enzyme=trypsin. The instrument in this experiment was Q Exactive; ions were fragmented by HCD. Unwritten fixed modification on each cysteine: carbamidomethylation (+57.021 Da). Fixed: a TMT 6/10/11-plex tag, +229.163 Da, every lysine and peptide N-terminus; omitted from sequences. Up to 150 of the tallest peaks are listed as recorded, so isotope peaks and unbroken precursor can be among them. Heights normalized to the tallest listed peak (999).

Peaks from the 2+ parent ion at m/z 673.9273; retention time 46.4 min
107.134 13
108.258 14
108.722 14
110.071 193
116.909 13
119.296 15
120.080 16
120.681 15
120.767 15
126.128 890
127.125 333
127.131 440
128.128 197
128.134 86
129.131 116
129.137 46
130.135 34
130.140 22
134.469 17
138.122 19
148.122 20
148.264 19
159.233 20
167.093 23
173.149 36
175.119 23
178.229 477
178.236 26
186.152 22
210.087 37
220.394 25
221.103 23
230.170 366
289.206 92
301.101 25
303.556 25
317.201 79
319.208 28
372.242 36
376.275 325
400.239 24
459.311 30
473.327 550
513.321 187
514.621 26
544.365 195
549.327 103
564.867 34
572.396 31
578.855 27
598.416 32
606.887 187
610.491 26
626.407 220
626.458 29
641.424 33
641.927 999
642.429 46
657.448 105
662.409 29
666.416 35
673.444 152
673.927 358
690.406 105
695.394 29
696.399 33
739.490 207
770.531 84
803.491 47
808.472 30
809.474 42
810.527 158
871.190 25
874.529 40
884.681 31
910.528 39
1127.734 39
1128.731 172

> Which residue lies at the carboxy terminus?
Lysine (K)

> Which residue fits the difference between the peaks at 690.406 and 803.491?
Delta = 113.085; match: leucine or isoleucine (L/I) (residue mass 113.084).

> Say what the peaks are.
ion	m/z
y1 +K	376.275
y2 +P	473.327
y3 +A	544.365
y4 +L	657.448
y5 +L	770.531
b1 +S	317.201
b4 +M[+15.9949]LL	690.406
b5 +L	803.491
b6 +A	874.529
b2-CH4SO	400.239
b3-CH4SO	513.321
b4-CH4SO	626.407
b5-CH4SO	739.490
b6-CH4SO	810.527
a1	289.206
a3	549.327
a4	662.409
precursor-CH4SO^2+	641.927
precursor^2+	673.927
intact tag	230.170
tag reporter	126.128
tag reporter	127.125
tag reporter	127.131
tag reporter	128.128
tag reporter	128.134
tag reporter	129.131
tag reporter	129.137
tag reporter	130.135
tag reporter	130.140
precursor-CH4SO^2+ isotope	642.429

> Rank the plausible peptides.
SM[+15.9949]LLLAPK
Assignment confidence: 0.99
Close rivals: -

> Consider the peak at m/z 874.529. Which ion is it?
That peak, m/z 874.529, is b6: the first 6 residues (SMLLLA), charge 1+.

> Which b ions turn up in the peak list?
b1, b4, b5 and b6.